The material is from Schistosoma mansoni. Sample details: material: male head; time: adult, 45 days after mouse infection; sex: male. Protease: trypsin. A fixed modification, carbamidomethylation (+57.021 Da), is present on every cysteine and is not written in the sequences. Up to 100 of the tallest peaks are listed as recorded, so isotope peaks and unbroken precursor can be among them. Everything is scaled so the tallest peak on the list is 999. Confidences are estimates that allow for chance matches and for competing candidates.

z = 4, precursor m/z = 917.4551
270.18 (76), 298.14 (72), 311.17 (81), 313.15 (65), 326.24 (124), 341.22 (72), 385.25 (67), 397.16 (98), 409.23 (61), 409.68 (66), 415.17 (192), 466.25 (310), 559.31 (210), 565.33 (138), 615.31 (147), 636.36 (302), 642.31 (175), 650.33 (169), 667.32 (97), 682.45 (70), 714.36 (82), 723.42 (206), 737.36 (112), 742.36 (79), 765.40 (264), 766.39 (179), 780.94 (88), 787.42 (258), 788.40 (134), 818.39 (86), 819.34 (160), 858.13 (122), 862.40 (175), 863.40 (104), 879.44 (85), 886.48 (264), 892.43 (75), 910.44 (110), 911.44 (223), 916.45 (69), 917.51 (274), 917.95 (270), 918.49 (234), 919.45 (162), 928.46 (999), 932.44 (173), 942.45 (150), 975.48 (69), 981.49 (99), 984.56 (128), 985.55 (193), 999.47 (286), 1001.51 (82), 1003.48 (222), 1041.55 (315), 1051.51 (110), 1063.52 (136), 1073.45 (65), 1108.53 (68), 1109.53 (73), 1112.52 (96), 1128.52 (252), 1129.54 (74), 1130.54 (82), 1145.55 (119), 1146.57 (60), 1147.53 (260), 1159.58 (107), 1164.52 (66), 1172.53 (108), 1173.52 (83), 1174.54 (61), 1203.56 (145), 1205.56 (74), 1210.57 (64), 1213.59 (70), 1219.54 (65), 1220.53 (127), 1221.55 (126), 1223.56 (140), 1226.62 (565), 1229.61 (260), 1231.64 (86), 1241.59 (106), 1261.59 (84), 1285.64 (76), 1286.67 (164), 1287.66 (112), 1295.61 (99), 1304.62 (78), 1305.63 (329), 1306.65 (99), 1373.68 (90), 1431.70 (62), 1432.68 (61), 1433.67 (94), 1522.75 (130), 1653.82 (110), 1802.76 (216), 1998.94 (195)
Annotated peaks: 928.46 (y8), 1226.62 (y11), 1041.55 (y9), 466.25 (y4), 636.36 (y6), 999.47 (b18-NH3++), 765.40 (y7), 911.44 (y8-NH3), 1003.48 (b9-NH3), 932.44 (b8-NH3), 819.34 (b7-NH3), 942.45 (b17-NH3++), 565.33 (y5), 1220.53 (b11-NH3), 910.44 (y8-H2O), 397.16 (internal-CVH), 667.32 (b12-NH3++), 1112.52 (b20-NH3++), 1304.62 (b24-H2O++), 270.18 (internal-GIV), 1109.53 (y20++), 409.68 (b7-H2O++), 1219.54 (b11-H2O), 1431.70 (b13-H2O), 1432.68 (b13-NH3), 409.23 (y3)
Rank 1: QPVCVHDLACGIVNSLHNPESLGQIYEAVGPHR
Conf.: 0.90
Next best: -
PTMs: only the fixed ones
Chemical formula: C158H248N48O49S2
Explained intensity: 35%
Backbone bonds with an ion: 9 of 32
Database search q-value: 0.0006
Residues whose order the peaks leave open: Q1-V13, N14-L22, G23-Q24, P31-R33